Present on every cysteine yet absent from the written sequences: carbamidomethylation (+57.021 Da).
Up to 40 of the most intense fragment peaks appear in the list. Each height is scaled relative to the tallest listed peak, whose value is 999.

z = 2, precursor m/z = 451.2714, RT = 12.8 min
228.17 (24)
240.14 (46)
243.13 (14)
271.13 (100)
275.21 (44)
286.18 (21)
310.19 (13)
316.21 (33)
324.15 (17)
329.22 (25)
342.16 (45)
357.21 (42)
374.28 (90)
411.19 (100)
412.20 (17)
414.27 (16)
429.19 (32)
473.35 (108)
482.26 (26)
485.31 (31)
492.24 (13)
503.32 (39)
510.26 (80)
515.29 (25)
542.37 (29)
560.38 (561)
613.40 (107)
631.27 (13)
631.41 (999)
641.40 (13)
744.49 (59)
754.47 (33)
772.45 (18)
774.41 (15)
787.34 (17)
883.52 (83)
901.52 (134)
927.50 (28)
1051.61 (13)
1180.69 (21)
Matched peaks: 243.13: a2; 271.13: b2; 275.21: y2; 286.18: internal-SVV; 316.21: y6++; 324.15: b3-H2O; 342.16: b3; 357.21: internal-ASVV; 374.28: y3; 411.19: b4-H2O; 414.27: internal-SVVK; 429.19: b4; 473.35: y4; 510.26: b5-H2O; 542.37: y5-H2O; 560.38: y5; 613.40: y6-H2O; 631.41: y6; 744.49: y7
Top candidate: [Formyl]-EIASVVKK, good, 85%; alternatively anything else, speculative, 15%
Formula: C40H72N10O13
Theoretical neutral mass: 900.5280 Da
Bonds covered: 6 of 7
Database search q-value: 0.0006
Protein's organism: Mus musculus

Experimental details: Taxon: Mus musculus. Camk2a+ excitatory neurons in mice were labelled in vivo with a cell-type-specific BONCAT tool (mutant PheRS expressed under Camk2a-Cre), brain regions were dissected, and labelled nascent proteins were enriched and analysed by LC-MS. These runs compare cortex from a BONCAT transgenic mouse with a wild-type background control to identify labelled neuronal proteins. The digesting enzyme was trypsin. Recorded on timsTOF Pro.